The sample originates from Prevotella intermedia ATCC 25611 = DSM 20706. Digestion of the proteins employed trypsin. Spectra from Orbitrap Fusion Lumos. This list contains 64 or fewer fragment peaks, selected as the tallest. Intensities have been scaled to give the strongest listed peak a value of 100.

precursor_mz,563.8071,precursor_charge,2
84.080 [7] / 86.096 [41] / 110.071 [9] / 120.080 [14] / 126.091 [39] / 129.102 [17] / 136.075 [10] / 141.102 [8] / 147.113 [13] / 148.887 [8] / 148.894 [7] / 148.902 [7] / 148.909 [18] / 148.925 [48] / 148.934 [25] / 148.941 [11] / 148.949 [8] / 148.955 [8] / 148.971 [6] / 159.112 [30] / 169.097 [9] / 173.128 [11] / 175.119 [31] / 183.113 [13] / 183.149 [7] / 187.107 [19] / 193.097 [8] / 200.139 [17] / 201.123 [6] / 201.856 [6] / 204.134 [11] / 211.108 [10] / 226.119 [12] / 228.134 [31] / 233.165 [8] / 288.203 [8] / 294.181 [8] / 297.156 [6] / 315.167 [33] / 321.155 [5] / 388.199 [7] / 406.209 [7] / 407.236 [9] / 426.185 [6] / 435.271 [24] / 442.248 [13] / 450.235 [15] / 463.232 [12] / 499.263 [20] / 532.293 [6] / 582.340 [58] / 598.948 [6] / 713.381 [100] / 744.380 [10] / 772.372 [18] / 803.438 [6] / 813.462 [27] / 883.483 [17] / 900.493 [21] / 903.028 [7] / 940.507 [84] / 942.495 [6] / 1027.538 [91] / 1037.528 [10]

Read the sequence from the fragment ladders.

Precursor m/z = 563.8071, charge = 2+, neutral mass = 1125.600 Da.

The y series is read from the C-terminus and starts from water plus a proton (19.018):
y1 175.119: +156.101 = R
y2 288.203: +113.084 = L/I
y3 435.271: +147.068 = F
y4 582.340: +147.069 = F
y5 713.381: +131.041 = M
y? 883.483: +170.102 = a gap that may be A + V, or G + L/I (this step gives no order)
y? 940.507: +57.024 = G
y? 1027.538: +87.031 = S
Beyond the last y ion, up to the whole peptide (MH+): 99.07 = V

Reading, N- to C-terminus: VSG[170.102 Da]MFFLR (unresolved stretches are given as masses). L stands for leucine or isoleucine, which have the same mass.

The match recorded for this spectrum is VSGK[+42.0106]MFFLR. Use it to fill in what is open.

The gap of 170.102 is K[+42.0106], calculated 170.106.
Whole peptide: calculated 1125.600 Da, measured 1125.600.

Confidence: high
Labelled peaks: 175.119: y1; 288.203: y2; 435.271: y3; 582.340: y4; 713.381: y5; 883.483: y6; 442.248: y6^2+; 940.507: y7; 1027.538: y8; 187.107: b2; 169.097: b2-H2O; 226.119: b3-H2O; 159.112: a2; 200.139: internal GK[+42.0106]-CO; 228.134: internal GK[+42.0106]; 297.156: internal SGK[+42.0106]-H2O; 315.167: internal SGK[+42.0106]; 426.185: internal MFF; 86.096: Imm-L/I; 120.080: Imm-F; 126.091: Imm-K(ac)-NH3